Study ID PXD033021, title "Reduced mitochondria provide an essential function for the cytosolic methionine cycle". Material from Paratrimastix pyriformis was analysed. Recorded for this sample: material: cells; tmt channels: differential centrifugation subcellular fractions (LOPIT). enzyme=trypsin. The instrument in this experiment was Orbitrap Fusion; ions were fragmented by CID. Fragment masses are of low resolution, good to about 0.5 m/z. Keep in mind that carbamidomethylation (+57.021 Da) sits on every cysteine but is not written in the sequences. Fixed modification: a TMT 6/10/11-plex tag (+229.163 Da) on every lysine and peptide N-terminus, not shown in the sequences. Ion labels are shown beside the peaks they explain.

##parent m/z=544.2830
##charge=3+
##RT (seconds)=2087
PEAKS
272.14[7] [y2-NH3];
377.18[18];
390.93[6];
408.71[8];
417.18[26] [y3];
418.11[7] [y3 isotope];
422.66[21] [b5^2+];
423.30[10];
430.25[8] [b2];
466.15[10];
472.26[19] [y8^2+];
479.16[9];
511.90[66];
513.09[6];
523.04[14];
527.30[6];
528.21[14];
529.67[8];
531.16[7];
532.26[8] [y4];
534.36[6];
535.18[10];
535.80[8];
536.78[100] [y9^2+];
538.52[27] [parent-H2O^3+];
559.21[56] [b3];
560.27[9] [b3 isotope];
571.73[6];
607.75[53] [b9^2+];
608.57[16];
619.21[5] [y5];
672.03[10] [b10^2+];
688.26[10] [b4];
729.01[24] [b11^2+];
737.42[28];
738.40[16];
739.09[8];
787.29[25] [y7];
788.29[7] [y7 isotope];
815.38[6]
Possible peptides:
1) SLEERPASDQNR [0.99]
Molecular formula: C63[13C]4H112N21[15N]O25
Monoisotopic mass: 1629.8274 Da
Precursor error: -0.1 ppm
Bond coverage: 9 of 11
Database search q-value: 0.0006
From protein: Intraflagellar transport protein 22 (PAPYR_3346, A0ABQ8UUC7)
Position in protein: 55-66
Precursor neutral mass: 1629.827 Da